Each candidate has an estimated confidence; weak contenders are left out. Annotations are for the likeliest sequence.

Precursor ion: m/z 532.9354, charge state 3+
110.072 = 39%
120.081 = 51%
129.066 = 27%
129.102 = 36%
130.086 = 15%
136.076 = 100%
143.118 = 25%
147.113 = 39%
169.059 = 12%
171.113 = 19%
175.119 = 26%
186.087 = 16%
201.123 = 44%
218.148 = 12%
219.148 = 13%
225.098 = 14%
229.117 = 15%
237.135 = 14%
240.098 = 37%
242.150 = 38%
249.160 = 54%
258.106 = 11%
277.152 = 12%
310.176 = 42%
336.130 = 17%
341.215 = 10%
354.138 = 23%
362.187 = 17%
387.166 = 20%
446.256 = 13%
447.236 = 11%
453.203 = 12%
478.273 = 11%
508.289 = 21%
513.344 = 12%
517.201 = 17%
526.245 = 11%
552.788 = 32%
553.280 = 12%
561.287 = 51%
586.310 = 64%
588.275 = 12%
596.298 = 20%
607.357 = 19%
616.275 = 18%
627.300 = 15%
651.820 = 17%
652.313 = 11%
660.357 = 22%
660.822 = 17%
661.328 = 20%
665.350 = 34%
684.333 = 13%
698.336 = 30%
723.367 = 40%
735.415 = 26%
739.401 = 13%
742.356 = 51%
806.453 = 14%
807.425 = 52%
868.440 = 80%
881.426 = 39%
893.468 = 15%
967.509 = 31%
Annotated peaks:
y1: 147.113
y2: 310.176
y4: 526.245
y5: 627.300
y6: 698.336
y8: 868.440
y9: 967.509
y10++: 552.788
y11++: 596.298
y12++: 660.822
y13++: 742.356
b2: 277.152
y1-H2O: 129.102
y1-NH3: 130.086
y12-H2O++: 651.820
y12-NH3++: 652.313
a2: 249.160
GIA internal: 242.150
ESH-H2O internal: 336.130
VGIA internal: 341.215
ESH internal: 354.138
YESH internal: 517.201
imm(H): 110.072
imm(Y): 136.076
y12++ 13C: 661.328
Call: IYESHVGIATSEYK
Conf.: 99%
Molecular formula: C72H109N17O24 | Monoisotopic mass: 1595.7831 Da | Mass error: +0.8 ppm | Explained intensity: 46% | Bonds covered: 11 of 13 | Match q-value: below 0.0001 | From protein: 1,4-alpha-glucan branching enzyme (NEZAVI_LOCUS15132, A0A9P0HQZ9) | Taxon: Nezara viridula | Order not shown by the fragments: G7-I8, S11-E12

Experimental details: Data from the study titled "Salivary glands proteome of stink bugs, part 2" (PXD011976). organism=Nezara viridula. Enzyme used for proteolysis: trypsin. Instrument of acquisition: Q Exactive Plus.